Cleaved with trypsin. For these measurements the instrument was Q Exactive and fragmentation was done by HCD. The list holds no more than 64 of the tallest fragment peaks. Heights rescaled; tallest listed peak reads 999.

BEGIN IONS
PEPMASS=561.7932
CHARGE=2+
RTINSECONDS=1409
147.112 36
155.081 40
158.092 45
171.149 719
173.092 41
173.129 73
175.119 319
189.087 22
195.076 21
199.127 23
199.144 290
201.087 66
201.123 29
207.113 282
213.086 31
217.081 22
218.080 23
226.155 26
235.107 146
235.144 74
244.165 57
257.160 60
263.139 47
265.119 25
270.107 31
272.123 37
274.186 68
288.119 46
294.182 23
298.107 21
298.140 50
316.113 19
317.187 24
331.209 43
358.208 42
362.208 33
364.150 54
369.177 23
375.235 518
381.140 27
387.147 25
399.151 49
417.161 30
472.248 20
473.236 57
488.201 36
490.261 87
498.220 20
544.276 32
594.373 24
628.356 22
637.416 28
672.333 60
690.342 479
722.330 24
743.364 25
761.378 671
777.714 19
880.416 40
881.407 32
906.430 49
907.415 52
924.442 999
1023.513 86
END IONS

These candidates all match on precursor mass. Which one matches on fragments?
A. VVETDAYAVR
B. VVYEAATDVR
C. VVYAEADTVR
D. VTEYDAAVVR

C
Totals of matched b and y ions: 5 for A, 8 for B, 10 for C and 4 for D.

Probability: 0.99
Fragment matches:
ion	m/z
y1 +R	175.119
y2 +V	274.186
y3 +T	375.235
y4 +D	490.261
y6 +EA	690.342
y7 +A	761.378
y8 +Y	924.442
y9 +V	1023.513
b2 +VV	199.144
b3 +Y	362.208
y1-NH3	158.092
y2-NH3	257.160
y3-NH3	358.208
y4-H2O	472.248
y4-NH3	473.236
y6-H2O	672.333
y7-H2O	743.364
y8-H2O	906.430
y8-NH3	907.415
b5-H2O	544.276
a2	171.149
internal-AE-CO	173.092
internal-TV-CO	173.129
internal-DT-CO	189.087
internal-AE	201.087
internal-TV	201.123
internal-YA-CO	207.113
internal-DT	217.081
internal-YA	235.107
internal-VY-CO	235.144
internal-VY	263.139
internal-ADT-H2O	270.107
internal-AEA	272.123
internal-ADT	288.119
internal-EAD	316.113
internal-YAE	364.150
internal-EADT	417.161